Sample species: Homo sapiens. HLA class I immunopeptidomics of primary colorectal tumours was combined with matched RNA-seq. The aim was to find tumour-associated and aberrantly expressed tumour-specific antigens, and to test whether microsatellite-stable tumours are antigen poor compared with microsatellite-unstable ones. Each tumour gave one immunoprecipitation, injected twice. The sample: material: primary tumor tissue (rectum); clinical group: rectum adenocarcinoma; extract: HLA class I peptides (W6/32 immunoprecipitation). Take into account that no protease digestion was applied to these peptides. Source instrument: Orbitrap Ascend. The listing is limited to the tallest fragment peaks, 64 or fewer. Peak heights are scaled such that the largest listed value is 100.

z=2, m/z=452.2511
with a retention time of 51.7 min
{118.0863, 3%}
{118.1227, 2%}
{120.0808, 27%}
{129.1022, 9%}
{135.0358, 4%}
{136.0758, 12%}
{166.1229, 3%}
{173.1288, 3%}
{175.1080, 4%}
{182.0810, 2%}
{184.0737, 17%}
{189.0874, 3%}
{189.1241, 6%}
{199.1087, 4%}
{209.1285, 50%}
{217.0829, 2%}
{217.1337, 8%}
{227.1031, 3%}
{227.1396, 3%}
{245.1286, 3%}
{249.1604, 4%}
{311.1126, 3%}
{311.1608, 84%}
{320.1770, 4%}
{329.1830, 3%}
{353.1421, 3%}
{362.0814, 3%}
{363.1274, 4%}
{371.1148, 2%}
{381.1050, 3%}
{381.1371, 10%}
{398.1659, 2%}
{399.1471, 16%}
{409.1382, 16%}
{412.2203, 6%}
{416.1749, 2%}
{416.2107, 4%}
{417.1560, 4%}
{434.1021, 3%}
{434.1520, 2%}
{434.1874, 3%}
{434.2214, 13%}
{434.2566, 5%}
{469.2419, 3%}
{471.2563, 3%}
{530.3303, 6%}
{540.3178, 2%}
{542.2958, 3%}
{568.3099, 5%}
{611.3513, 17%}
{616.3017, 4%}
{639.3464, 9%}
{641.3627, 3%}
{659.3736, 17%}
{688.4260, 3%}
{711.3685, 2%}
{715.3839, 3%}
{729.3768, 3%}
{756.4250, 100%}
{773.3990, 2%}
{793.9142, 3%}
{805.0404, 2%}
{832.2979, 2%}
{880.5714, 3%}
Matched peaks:
m/z 118.0863: y1
m/z 120.0808: immonium F
m/z 189.1241: y2
m/z 217.1337: a2
m/z 245.1286: b2
m/z 412.2203: int. PEGK
m/z 469.2419: int. PEGKG
m/z 530.3303: y6
m/z 568.3099: int. PEGKGV
m/z 641.3627: y7-H2O
m/z 659.3736: y7
m/z 715.3839: b7
m/z 756.4250: y8
Ranked matches:
- FPEGKGVAV [99%]
Calculated monoisotopic mass: 902.4862 Da
Share of listed intensity explained: 33%
Bond coverage: 5 of 8
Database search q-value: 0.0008
Source protein: Calcium-independent phospholipase A2-gamma (PNPLA8, Q9NP80)
Location: 393-401
Protein's organism: Homo sapiens